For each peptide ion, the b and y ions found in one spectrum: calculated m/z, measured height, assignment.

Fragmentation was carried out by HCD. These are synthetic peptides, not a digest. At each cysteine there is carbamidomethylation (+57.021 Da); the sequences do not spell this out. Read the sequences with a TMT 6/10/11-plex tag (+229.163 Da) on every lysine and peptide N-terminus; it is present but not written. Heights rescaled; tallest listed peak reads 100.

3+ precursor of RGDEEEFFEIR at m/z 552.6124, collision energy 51
175.119, 97 (y1)
193.639, 11 (b1^2)
222.150, 5 (b2^2)
279.664, 100 (b3^2)
288.203, 73 (y2)
344.185, 22 (b4^2)
386.271, 7 (b1)
408.706, 33 (b5^2)
417.246, 11 (y3)
443.293, 4 (b2)
473.227, 30 (b6^2)
546.762, 5 (b7^2)
558.320, 20 (b3)
564.314, 15 (y4)
687.362, 10 (b4)
711.382, 10 (y5)
816.405, 15 (b5)
840.425, 3 (y6)
945.448, 18 (b6)
969.468, 2 (y7)
1092.516, 2 (b7)

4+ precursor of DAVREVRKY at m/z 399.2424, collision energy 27
182.081, 7 (y1)
336.206, 16 (b4^2)
345.197, 52 (b1)
352.543, 7 (b7^3)
360.556, 3 (y6^3)
397.758, 81 (y4^2)
400.727, 50 (b5^2)
416.234, 41 (b2)
417.257, 100 (y8^3)
450.261, 9 (b6^2)
462.279, 21 (y5^2)
515.303, 7 (b3)
539.339, 12 (y2)

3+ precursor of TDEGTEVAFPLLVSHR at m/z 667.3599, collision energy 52
175.119, 77 (y1)
312.178, 14 (y2)
331.218, 21 (b1)
399.210, 21 (y3)
411.253, 2 (y7^2)
446.245, 100 (b2)
498.278, 24 (y4)
575.287, 48 (b3)
611.362, 30 (y5)
632.309, 46 (b4)
724.446, 17 (y6)
733.357, 50 (b5)
821.499, 27 (y7)
862.399, 91 (b6)
961.468, 10 (b7)
968.568, 3 (y8)
1032.505, 5 (b8)
1039.605, 3 (y9)

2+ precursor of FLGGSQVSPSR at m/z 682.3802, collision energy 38
175.119, 81 (y1)
262.151, 2 (y2)
359.204, 29 (y3)
377.239, 100 (b1)
446.236, 18 (y4)
490.323, 37 (b2)
545.304, 10 (y5)
547.344, 18 (b3)
604.366, 24 (b4)
691.398, 25 (b5)
760.395, 3 (y7)
817.416, 9 (y8)
819.456, 52 (b6)
874.438, 39 (y9)
918.525, 20 (b7)
987.522, 38 (y10)
1005.557, 17 (b8)